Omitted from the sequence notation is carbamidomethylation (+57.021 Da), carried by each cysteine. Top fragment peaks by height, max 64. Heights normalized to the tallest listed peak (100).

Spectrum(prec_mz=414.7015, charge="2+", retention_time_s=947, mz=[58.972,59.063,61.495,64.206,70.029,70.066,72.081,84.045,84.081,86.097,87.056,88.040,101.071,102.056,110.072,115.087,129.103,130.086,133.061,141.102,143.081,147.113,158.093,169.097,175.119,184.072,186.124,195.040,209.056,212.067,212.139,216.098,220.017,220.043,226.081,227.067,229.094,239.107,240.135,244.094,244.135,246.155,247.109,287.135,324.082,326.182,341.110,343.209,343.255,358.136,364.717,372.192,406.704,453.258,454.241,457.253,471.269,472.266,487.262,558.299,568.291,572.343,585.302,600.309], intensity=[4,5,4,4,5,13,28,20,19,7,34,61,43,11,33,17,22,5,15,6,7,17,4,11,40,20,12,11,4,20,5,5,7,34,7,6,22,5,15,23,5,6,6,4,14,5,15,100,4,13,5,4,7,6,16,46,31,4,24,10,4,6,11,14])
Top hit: NNEQPAR (98%)
Theoretical neutral mass: 827.3886 Da; Precursor mass error: -0.2 ppm; Share of listed intensity explained: 42%; Backbone bonds with an ion: 5 of 6; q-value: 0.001; Source protein: Ubiquilin-like protein (Ubqn, Q9VWD9); Species: Drosophila melanogaster; Order not fixed by the main ion series: none
Annotated peaks: 175.119: y1 +R, 246.155: y2 +A, 343.209: y3 +P, 471.269: y4 +Q, 600.309: y5 +E, 229.094: b2 +NN, 358.136: b3 +E, 158.093: y1-NH3, 326.182: y3-NH3, 453.258: y4-H2O, 454.241: y4-NH3, 212.067: b2-NH3, 341.110: b3-NH3, 87.056: a1, 70.066: immonium P, 84.045: immonium E-H2O, 101.071: immonium Q, 102.056: immonium E

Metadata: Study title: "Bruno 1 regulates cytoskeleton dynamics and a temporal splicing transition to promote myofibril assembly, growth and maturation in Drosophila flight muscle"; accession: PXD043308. Species sampled: Drosophila melanogaster. Digest: trypsin. Instrument used: Q Exactive HF. Fragmentation used: HCD.